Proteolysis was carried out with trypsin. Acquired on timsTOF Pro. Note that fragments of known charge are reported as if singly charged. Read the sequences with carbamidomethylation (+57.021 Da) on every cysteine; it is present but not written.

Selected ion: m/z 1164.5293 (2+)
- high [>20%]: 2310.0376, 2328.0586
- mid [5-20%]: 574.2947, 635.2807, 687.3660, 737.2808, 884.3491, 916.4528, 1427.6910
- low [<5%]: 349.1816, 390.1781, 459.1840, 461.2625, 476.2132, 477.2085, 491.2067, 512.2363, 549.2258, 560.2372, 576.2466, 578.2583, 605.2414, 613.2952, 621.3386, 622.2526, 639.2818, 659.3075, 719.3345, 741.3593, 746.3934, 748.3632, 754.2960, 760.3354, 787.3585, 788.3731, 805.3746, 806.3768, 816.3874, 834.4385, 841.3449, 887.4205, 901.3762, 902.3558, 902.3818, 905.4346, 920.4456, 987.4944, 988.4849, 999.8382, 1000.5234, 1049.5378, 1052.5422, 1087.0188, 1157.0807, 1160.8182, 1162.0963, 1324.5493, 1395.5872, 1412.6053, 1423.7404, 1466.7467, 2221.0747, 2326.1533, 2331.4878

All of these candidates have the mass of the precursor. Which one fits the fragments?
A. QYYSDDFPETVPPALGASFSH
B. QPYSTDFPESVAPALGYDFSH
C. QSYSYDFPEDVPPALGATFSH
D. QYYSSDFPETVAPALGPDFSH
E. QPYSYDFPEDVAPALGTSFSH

Option: E; peptide: QPYSYDFPEDVAPALGTSFSH. Matched ions (b and y): 2 for A, 2 for B, 1 for C, 1 for D and 13 for E.

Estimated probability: 99%
Assigned peaks:
y(3) 390.1781
y(4) 477.2085
y(5) 578.2583
y(6) 635.2807
y(7) 748.3632
y(9) 916.4528
y(10) 987.4944
y(14) 1427.6910
b(4) 476.2132
b(5) 639.2818
b(6) 754.2960
b(7) 901.3762
b(12) 1412.6053
b(4)-NH3 459.1840
b(5)-NH3 622.2526
b(6)-NH3 737.2808
b(7)-NH3 884.3491
b(11)-NH3 1324.5493
b(12)-NH3 1395.5872
prec 2328.0586
PEDVA internal 512.2363